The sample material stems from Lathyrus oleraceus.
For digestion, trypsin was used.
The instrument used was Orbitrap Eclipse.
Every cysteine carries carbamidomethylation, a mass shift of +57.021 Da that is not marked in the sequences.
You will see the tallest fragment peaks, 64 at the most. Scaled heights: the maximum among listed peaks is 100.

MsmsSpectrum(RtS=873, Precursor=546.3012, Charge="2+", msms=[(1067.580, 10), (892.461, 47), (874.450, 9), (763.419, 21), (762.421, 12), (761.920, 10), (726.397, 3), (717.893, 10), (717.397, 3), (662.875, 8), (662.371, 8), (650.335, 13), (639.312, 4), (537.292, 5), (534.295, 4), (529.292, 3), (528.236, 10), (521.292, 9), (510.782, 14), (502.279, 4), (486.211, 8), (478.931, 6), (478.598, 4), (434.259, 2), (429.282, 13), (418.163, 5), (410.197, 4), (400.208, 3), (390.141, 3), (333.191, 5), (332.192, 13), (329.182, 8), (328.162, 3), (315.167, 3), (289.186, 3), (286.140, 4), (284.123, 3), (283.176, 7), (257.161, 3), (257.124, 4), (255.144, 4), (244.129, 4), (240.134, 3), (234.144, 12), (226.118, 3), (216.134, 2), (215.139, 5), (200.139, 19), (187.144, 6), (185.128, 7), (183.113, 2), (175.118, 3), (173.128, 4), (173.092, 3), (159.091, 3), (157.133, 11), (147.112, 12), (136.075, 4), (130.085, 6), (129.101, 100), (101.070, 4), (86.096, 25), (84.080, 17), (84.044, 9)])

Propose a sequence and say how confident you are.
AKELESSISK (99%)

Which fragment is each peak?
147.112: y1
234.144: y2
434.259: y4
521.292: y5
650.335: y6
763.419: y7
892.461: y8
510.782: y9²⁺
200.139: b2
329.182: b3
129.101: y1-H2O
130.085: y1-NH3
216.134: y2-H2O
874.450: y8-H2O
183.113: b2-NH3
537.292: prec-H2O²⁺
84.044: imm E-H2O
84.080: imm K-NH3
86.096: imm L/I

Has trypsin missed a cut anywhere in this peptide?
After K2; 1 in total.

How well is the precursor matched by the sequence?
Using the theoretical m/z of 546.3008, one obtains an error of +0.8 ppm.

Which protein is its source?
Clp R domain-containing protein (KIW84_025271, A0A9D4YIS2, Pisum sativum), residues 218 to 227.

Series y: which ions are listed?
y1, y2, y4, y5, y6, y7, y8 and y9.